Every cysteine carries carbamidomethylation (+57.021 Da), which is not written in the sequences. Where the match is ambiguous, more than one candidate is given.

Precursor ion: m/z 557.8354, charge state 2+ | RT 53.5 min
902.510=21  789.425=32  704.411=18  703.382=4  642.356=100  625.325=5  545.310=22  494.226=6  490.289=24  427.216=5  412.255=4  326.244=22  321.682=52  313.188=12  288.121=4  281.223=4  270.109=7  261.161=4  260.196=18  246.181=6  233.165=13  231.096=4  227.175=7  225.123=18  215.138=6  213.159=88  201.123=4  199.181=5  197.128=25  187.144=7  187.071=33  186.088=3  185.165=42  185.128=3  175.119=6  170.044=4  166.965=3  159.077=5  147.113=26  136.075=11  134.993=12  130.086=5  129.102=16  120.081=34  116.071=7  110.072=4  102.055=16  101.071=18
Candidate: VLLFPPVSSR (high)
PTMs: none | Formula: C53H87N13O13 | Calculated monoisotopic mass: 1113.6546 Da | Precursor error: +1.4 ppm | Cleavages seen: 5 of 9 | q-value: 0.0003 | Precursor neutral mass: 1113.656 Da | Order taken from the database: V1-L2, P6-S9
Fragment annotation: 642.36 -> y6, 213.16 -> b2, 321.68 -> y6(2+), 185.17 -> a2, 120.08 -> F immonium, 789.43 -> y7, 197.13 -> internal-PV, 545.31 -> y5, 326.24 -> b3, 902.51 -> y8, 233.17 -> internal-LF-28, 227.18 -> internal-LL, 175.12 -> y1, 625.33 -> y6-17, 199.18 -> internal-LL-28, 261.16 -> internal-LF

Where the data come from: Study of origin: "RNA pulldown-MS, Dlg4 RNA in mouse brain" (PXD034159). The sample under study is from Mus musculus. Sample conditions: material: brain lysate; extract: RNA pulldown eluate (biotin elution). The sample was digested using trypsin. The mass spectrometer was Q Exactive HF.